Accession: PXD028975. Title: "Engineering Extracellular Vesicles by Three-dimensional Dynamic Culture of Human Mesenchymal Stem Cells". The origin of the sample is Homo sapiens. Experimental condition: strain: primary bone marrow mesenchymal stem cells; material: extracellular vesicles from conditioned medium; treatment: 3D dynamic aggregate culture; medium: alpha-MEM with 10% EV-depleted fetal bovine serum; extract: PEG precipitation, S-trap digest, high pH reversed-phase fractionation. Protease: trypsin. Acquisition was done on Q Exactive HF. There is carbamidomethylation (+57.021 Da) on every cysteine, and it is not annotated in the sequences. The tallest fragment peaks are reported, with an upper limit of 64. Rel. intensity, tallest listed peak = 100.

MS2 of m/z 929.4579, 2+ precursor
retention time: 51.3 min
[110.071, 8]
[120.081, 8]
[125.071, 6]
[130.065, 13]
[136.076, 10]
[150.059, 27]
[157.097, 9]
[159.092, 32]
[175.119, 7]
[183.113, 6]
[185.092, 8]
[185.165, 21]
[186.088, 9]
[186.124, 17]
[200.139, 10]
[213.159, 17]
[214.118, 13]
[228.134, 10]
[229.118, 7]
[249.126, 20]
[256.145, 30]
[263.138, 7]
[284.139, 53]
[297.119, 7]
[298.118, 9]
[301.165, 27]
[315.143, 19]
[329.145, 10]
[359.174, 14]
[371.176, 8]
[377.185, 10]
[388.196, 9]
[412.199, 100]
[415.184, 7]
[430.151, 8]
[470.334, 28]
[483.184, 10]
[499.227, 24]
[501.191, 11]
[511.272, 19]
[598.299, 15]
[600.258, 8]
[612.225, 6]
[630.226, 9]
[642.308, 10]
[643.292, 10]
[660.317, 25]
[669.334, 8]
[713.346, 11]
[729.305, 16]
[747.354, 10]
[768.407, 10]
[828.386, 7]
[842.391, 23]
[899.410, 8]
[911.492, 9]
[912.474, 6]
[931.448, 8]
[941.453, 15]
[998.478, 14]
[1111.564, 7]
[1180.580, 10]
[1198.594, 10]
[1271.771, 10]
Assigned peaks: 150.06 [y(1) +M], 249.13 [y(2) +V], 377.19 [y(3) +Q], 660.32 [y(5) +PW], 747.35 [y(6) +S], 213.16 [b(2) +IV], 642.31 [b(6)], 713.35 [b(7) +A], 842.39 [b(8) +E], 941.45 [b(9) +V], 998.48 [b(10) +G], 1111.56 [b(11) +L], 1198.59 [b(12) +S], 359.17 [y(3)-H2O], 643.29 [y(5)-NH3], 1180.58 [b(12)-H2O], 185.17 [a(2)], 412.20 [internal PWQ], 415.18 [internal DAEV], 499.23 [internal SPWQ], 159.09 [imm W]
Proposed sequence: IVEGQDAEVGLSPWQVM
Certainty: 99%
Also possible: n/a
Calculated mass: 1856.8978 Da | Precursor mass error: +1.8 ppm | Matched intensity: 45% | Cleavages seen: 11 of 16 | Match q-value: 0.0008 | Species: Bos taurus | Observed mass: 1856.901 Da | Cleavage: one end was not made by the enzyme | Stretches of unproven order: I1-V2, E3-D6, P13-W14